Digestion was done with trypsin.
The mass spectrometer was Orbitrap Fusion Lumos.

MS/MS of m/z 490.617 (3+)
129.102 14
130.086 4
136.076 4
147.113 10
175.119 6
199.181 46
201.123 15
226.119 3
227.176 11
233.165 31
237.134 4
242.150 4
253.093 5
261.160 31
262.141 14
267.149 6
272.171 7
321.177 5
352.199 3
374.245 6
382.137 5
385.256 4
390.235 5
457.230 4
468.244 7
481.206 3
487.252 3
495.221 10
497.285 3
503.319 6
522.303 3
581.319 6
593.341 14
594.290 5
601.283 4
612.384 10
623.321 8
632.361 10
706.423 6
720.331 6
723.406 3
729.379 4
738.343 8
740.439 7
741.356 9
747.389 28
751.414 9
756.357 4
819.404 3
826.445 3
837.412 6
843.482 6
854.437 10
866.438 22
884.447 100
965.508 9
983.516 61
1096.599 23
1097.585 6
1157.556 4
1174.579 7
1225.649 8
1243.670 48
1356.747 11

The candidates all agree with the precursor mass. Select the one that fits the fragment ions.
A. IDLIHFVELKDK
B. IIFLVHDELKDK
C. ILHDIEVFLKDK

The answer is IIFLVHDELKDK, option B. Matches (b and y ions) = 6 for A, 13 for B and 7 for C.

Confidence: very high, 99%
What each peak is:
y1-H2O+: 129.102
y1-NH3+: 130.086
y1+: 147.113
a2+: 199.181
b2+: 227.176
internal IF-CO: 233.165
internal VH: 237.134
internal HD: 253.093
internal IF: 261.160
y2+: 262.141
b3+: 374.245
internal HDE: 382.137
y3+: 390.235
internal VHDE: 481.206
internal HDEL: 495.221
internal FLVH: 497.285
y4+: 503.319
y5+: 632.361
y6-H2O+: 729.379
y6+: 747.389
y7-H2O+: 866.438
y7+: 884.447
y8-H2O+: 965.508
y8+: 983.516
y9+: 1096.599
y10-H2O+: 1225.649
y10+: 1243.670
y11+: 1356.747